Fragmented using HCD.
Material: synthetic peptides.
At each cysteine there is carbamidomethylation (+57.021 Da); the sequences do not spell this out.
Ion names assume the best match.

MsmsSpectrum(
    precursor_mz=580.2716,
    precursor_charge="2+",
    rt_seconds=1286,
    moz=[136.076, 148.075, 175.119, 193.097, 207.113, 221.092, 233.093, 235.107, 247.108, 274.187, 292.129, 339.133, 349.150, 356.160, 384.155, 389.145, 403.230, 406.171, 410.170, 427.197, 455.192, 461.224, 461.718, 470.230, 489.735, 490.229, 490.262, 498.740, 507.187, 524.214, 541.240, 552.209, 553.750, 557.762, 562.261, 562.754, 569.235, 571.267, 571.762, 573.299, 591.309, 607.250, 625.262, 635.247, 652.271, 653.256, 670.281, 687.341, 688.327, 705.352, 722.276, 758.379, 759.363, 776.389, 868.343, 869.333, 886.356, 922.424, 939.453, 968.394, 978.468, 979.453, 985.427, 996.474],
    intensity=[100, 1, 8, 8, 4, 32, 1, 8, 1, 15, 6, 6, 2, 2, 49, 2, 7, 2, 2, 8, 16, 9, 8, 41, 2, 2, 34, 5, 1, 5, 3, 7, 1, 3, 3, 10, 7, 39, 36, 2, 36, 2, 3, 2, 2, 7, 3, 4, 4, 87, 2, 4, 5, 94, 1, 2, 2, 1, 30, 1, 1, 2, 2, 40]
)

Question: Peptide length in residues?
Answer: 10 residues long.

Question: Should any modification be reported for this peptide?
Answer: Negative.

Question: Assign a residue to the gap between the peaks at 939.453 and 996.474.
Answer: The gap is 57.021, which matches glycine (G), residue mass 57.021.

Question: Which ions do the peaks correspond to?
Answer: {"136.08": "immonium Y", "175.12": "y1+", "193.10": "a2+", "207.11": "int YA-CO", "221.09": "b2+", "235.11": "int YA", "274.19": "y2+", "292.13": "int GYA", "349.15": "int YAN", "356.16": "a3+", "384.16": "b3+", "403.23": "y3+", "406.17": "int GYAN", "427.20": "a4+", "455.19": "b4+", "461.22": "y8-H2O++", "461.72": "y8-NH3++", "470.23": "y8++", "489.74": "y9-H2O++", "490.23": "y9-NH3++", "490.26": "y4+", "498.74": "y9++", "541.24": "a5+", "552.21": "b5-NH3+", "569.24": "b5+", "571.27": "prec-H2O++", "571.76": "prec-NH3++", "573.30": "y5-H2O+", "591.31": "y5+", "652.27": "b6-H2O+", "653.26": "b6-NH3+", "670.28": "b6+", "687.34": "y6-H2O+", "688.33": "y6-NH3+", "705.35": "y6+", "758.38": "y7-H2O+", "759.36": "y7-NH3+", "776.39": "y7+", "868.34": "b8-H2O+", "869.33": "b8-NH3+", "886.36": "b8+", "922.42": "y8-NH3+", "939.45": "y8+", "968.39": "b9-NH3+", "978.47": "y9-H2O+", "979.45": "y9-NH3+", "985.43": "b9+", "996.47": "y9+"}

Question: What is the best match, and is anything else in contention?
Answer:
1) YGYANTSEVR: 0.99

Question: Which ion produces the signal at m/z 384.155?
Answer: That peak, m/z 384.155, is b3+: the first 3 residues (YGY), charge 1+.

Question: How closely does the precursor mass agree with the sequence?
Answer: Taking 580.2726 as the calculated m/z, the error equals -1.6 ppm.

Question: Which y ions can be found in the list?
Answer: y1, y2, y3, y4, y5, y6, y7, y8 and y9.

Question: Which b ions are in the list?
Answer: b2, b3, b4, b5, b6, b8 and b9.